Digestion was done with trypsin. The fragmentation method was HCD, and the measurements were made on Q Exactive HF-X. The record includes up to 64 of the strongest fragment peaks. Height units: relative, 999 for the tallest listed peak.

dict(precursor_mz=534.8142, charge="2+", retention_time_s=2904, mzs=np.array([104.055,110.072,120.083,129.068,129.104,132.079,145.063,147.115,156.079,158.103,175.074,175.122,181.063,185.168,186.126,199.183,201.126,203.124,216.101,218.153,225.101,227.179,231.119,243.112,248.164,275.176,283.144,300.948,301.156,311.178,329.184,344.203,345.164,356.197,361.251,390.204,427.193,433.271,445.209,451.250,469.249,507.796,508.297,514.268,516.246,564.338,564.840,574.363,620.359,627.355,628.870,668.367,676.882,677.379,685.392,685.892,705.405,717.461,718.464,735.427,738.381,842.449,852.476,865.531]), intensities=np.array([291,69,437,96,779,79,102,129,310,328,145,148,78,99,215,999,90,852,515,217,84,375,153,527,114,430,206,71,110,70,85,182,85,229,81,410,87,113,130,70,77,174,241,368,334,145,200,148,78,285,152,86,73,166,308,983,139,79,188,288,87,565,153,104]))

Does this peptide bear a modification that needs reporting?
Modifications to report: none.

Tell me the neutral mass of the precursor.
The neutral mass is 1067.614 Da, from (m/z − 1.00728) × 2.

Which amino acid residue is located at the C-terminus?
Residue: histidine (H).

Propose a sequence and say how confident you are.
LLSQLSALSH [99%]

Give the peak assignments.
H immonium = 110.072; y1 = 156.079; a2 = 199.183; y2-H2O = 225.101; b2 = 227.179; y2 = 243.112; int(LSQ-H2O) = 311.178; int(LSQ) = 329.184; y3 = 356.197; y5 = 514.268; y6 = 627.355; y7-NH3 = 738.381; y8 = 842.449

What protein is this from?
Bacteriocin immunity protein (BTBSAS_260014, A0A2X0S7H9, Brochothrix thermosphacta), residues 81 to 90.